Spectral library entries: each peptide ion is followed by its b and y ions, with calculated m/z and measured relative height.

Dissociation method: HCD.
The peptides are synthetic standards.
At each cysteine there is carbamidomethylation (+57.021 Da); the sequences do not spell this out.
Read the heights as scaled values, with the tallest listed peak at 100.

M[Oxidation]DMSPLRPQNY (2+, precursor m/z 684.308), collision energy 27
182.081 5 y1
263.070 45 b2
296.124 7 y2
394.110 36 b3
424.183 1 y3
424.194 1 b7^2+
444.240 4 y7^2+
481.142 27 b4
487.756 2 y8^2+
521.235 32 y4
536.749 3 b9^2+
553.277 2 y9^2+
578.195 1 b5
593.771 10 b10^2+
677.337 17 y5
691.279 3 b6
790.421 4 y6
847.380 38 b7
887.473 100 y7
974.505 65 y8
1072.491 8 b9
1105.546 21 y9
1186.534 2 b10
1220.573 6 y10

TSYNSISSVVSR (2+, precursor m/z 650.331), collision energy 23
175.119 4 y1
189.087 21 b2
262.151 18 y2
352.150 7 b3
361.219 18 y3
460.288 7 y4
466.193 14 b4
474.759 2 y9^2+
547.320 21 y5
553.225 12 b5
556.291 39 y10^2+
599.807 5 y11^2+
634.352 100 y6
666.309 9 b6
747.436 30 y7
753.341 3 b7
834.468 35 y8
840.373 1 b8
939.442 1 b9
948.511 31 y9
1038.510 2 b10
1111.574 13 y10
1125.542 1 b11
1198.606 1 y11

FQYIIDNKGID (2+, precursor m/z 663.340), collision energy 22
134.045 3 y1
247.129 3 y2
276.134 100 b2
304.150 2 y3
432.245 3 y4
439.198 43 b3
525.777 5 y9^2+
540.280 11 b9^2+
546.288 8 y5
552.282 22 b4
589.806 5 y10^2+
596.822 17 b10^2+
661.315 29 y6
665.366 10 b5
774.399 46 y7
780.393 3 b6
887.483 30 y8
894.436 1 b7
1022.531 2 b8
1050.547 77 y9
1079.552 12 b9
1192.636 2 b10

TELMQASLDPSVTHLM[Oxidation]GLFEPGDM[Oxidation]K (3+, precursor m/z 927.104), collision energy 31
147.113 3 y1
231.098 100 b2
294.148 33 y2
344.182 93 b3
409.175 3 y3
466.197 2 y4
475.222 11 b4
563.249 71 y5
603.281 6 b5
674.318 9 b6
692.292 7 y6
703.826 2 y12^2+
754.350 5 y13^2+
761.350 2 b7
839.360 7 y7
847.400 2 y15^2+
895.926 63 y16^2+
953.440 14 y17^2+
1009.466 6 y9
1009.982 6 y18^2+
1053.498 19 y19^2+
1089.016 17 y20^2+
1153.046 6 y21^2+
1156.501 6 y10
1218.566 5 y22^2+
1406.644 2 y12
1507.692 3 y13
1790.845 2 y16